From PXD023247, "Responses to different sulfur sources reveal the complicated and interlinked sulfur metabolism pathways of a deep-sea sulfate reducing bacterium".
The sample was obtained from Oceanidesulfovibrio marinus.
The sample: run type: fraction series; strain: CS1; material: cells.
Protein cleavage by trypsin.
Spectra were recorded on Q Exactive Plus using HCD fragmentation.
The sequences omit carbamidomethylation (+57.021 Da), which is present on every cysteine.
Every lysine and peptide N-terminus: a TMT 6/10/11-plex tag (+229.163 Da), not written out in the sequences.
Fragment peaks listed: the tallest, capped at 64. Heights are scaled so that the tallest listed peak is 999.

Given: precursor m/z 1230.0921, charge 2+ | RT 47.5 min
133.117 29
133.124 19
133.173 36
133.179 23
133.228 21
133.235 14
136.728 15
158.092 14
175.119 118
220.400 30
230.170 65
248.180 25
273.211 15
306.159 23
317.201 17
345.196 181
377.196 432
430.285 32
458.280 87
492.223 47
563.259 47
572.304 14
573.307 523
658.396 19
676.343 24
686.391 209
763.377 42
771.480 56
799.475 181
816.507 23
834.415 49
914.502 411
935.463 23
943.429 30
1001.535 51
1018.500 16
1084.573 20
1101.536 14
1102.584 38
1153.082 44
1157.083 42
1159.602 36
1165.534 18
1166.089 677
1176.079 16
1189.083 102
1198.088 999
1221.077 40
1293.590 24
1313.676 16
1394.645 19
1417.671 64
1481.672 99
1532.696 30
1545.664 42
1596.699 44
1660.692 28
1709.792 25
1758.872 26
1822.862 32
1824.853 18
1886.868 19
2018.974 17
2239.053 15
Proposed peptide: DLDLIDSTGAM[Oxidation]M[Oxidation]TASLADAMR (99%)
Theoretical neutral mass: 2458.1593 Da; Error: +4.2 ppm; Intensity explained: 75%; Cleavages seen: 18 of 20; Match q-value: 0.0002; From protein: Glycine betaine ABC transporter substrate-binding protein (DQK91_03140, A0A6P1ZJF1); Organism: Oceanidesulfovibrio marinus; Neutral mass: 2458.170 Da; Residues whose order the peaks leave open: A10-M12
Annotation: {"1198.088": "p-CH4SO(2+)", "573.307": "b3", "377.196": "y3", "914.502": "b6", "686.391": "b4", "345.196": "b1", "799.475": "b5", "175.119": "y1", "1481.672": "y15-CH4SO", "458.280": "b2", "230.170": "whole tag", "771.480": "a5", "1001.535": "b7", "834.415": "y8", "492.223": "y4", "563.259": "y5", "1596.699": "y16-CH4SO", "1545.664": "y15", "763.377": "y7", "1221.077": "p-H2O(2+)", "1102.584": "b8", "1159.602": "b9", "1822.862": "y18-CH4SO", "430.285": "a2", "1660.692": "y16", "676.343": "y6", "1293.590": "y13-CH4SO", "306.159": "y2", "935.463": "y9", "1084.573": "b8-H2O", "658.396": "a4", "1394.645": "y14-CH4SO", "1886.868": "y18", "1165.534": "y11-CH4SO", "2018.974": "b18-CH4SO", "317.201": "a1", "1313.676": "b11-CH4SO", "1018.500": "y10-CH4SO", "158.092": "y1-NH3"}